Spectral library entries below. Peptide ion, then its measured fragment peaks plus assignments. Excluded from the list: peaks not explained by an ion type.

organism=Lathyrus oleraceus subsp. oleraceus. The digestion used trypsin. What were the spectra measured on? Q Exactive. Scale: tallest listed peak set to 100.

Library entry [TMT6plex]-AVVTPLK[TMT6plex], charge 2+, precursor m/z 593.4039
230.170 100 cleaved tag
273.212 28 a1
301.207 68 b1
358.264 3 y1-H2O
372.280 25 a2
376.275 53 y1
400.275 74 b2
471.348 12 a3
489.360 9 y2
499.344 56 b3
572.395 6 a4
582.383 9 b4-H2O
586.412 90 y3
600.391 38 b4
687.460 40 y4
697.444 2 b5
786.529 17 y5
810.531 2 b6
885.591 9 y6
1185.796 74 parent
Match probability: 99%

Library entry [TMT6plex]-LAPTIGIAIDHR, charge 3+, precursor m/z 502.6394
110.072 12 imm H
112.087 2 imm R-NH3
143.118 11 int. IG-CO
157.109 2 y1-H2O
157.134 6 int. IA-CO
158.092 5 y1-NH3
171.113 7 int. IG
175.119 30 y1
185.129 2 int. IA
225.098 2 int. DH-CO
230.170 21 cleaved tag
242.150 4 int. GIA
253.093 6 int. DH
294.167 9 y2-H2O
295.151 8 y2-NH3
312.178 100 y2
315.259 15 a1
343.254 38 b1
386.296 10 a2
410.178 3 y3-NH3
414.291 85 b2
427.205 7 y3
437.214 2 int. AIDH
511.344 8 b3
540.288 9 y4
584.397 17 a4
593.319 1 y5-H2O
594.301 2 y5-NH3
594.381 30 b4-H2O
611.326 27 y5
612.391 60 b4
697.480 8 a5
707.465 4 b5-H2O
724.412 4 y6
725.474 9 b5
764.406 2 y7-NH3
764.486 1 b6-H2O
781.432 17 y7
782.497 30 b6
Match probability: 99%